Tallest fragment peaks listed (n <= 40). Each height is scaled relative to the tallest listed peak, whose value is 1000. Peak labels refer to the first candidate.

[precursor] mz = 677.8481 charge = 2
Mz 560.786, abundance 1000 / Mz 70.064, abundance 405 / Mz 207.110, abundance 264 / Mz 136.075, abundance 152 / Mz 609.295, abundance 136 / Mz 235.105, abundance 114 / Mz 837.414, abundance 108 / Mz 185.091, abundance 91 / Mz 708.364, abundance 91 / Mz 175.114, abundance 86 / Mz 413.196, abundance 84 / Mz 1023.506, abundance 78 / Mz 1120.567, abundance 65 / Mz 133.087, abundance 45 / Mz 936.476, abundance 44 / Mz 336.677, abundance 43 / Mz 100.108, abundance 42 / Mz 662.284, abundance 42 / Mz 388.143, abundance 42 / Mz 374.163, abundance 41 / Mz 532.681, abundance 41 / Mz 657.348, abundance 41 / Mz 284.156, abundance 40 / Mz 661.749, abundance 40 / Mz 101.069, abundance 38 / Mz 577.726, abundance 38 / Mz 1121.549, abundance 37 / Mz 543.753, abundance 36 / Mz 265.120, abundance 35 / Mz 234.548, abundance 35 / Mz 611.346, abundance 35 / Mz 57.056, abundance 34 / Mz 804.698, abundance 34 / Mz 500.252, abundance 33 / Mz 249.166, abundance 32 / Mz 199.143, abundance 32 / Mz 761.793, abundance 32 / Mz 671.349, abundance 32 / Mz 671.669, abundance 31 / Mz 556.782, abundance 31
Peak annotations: y5 (609.295); y6 (708.364); y7 (837.414); y8 (936.476); y9 (1023.506); y10 (1120.567); y10^2 (560.786); b2 (235.105); b5-H2O (500.252); a2 (207.110); internal-PS (185.091); imm(P) (70.064); imm(Y) (136.075)
Proposed sequence: AYPSVEVGDYVR
Confidence in the match: 0.90
Formula: C61H91N15O20
Mass error: +18.6 ppm
Share of listed intensity explained: 70%
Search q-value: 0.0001
Protein match: DNA-binding protein (HFX_2883, I3R8J3)
Position in protein: 279-290
Organism: Haloferax mediterranei
Precursor neutral mass: 1353.682 Da
Stretches of unproven order: A1-Y2, G8-R12

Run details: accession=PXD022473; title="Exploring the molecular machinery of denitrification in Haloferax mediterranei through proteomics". Source species: Haloferax mediterranei ATCC 33500. The sample: strain: R-4 (ATCC 33500); material: membrane fraction (detergent micelles); genotype: wild type; treatment: anaerobic with 50 mM nitrate (denitrifying); time: 6 days anaerobic incubation; medium: 20% salt water with 0.5% yeast extract; extract: Triton X-100 solubilised membrane proteins; method: reversed-phase peptide LC, positive ESI QTOF, Auto MS/MS. Proteins were subjected to digestion with trypsin. Fragmented using CID.